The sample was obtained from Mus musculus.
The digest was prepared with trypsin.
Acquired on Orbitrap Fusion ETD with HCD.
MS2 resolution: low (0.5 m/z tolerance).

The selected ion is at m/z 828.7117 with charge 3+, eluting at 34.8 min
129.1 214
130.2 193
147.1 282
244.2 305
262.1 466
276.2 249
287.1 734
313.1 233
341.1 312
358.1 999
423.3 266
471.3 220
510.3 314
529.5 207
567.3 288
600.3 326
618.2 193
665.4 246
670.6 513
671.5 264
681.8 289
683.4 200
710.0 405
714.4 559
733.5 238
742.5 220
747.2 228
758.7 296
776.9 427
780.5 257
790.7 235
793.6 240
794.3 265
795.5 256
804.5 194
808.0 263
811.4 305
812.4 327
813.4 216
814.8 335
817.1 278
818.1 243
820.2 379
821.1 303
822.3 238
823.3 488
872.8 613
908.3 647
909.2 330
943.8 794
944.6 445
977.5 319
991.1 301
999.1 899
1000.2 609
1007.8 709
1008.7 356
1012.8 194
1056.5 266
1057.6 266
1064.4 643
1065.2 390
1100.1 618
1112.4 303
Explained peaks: 147.1 y1 | 262.1 y2 | 977.5 y8 | 872.8 y15^2+ | 908.3 y16^2+ | 943.8 y17^2+ | 1007.8 y18^2+ | 1064.4 y19^2+ | 710.0 y19^3+ | 733.5 y20^3+ | 287.1 b2 | 358.1 b3 | 471.3 b4 | 670.6 b18^3+ | 1112.4 b20^2+ | 129.1 y1-18 | 341.1 b3-17
Top candidate: (+43.01)-NEAIQAAHDSVAQEGQC(+57.02)RVDDK
Match probability: 35%
Alternative assignments: something else (confidence 65%)
Measured neutral mass: 2483.113 Da